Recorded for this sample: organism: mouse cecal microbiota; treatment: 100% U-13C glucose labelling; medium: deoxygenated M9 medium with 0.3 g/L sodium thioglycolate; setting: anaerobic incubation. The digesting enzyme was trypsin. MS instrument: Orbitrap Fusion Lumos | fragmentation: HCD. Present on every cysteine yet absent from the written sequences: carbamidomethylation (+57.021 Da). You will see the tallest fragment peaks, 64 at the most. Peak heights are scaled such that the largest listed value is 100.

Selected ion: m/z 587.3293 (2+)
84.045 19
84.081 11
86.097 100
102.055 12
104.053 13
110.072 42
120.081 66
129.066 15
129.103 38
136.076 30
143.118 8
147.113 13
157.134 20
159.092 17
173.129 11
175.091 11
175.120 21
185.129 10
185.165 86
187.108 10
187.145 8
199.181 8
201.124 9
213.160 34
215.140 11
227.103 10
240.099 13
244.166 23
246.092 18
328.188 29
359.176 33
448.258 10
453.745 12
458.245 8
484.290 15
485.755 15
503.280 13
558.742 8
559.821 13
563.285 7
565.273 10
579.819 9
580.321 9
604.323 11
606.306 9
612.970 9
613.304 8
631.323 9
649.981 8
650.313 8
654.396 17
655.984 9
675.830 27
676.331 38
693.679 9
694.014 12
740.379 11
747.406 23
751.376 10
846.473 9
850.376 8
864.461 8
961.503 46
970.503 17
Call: IVDVALDGFPK - 99%
Mods: none
Formula: C55H88N12O16
Calculated monoisotopic mass: 1172.6441 Da
Error: -0.1 ppm
Explained intensity: 42%
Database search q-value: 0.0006
Precursor neutral mass: 1172.644 Da
Order not fixed by the main ion series: I1-V2, A5-L6, G8-F9
Interpreted peaks: 147.113 = y1 +K, 244.166 = y2 +P, 448.258 = y4 +GF, 563.285 = y5 +D, 747.406 = y7 +AL, 846.473 = y8 +V, 961.503 = y9 +D, 213.160 = b2 +IV, 328.188 = b3 +D, 129.103 = y1-18, 185.165 = a2, 84.081 = immonium K-17, 86.097 = immonium L/I, 120.081 = immonium F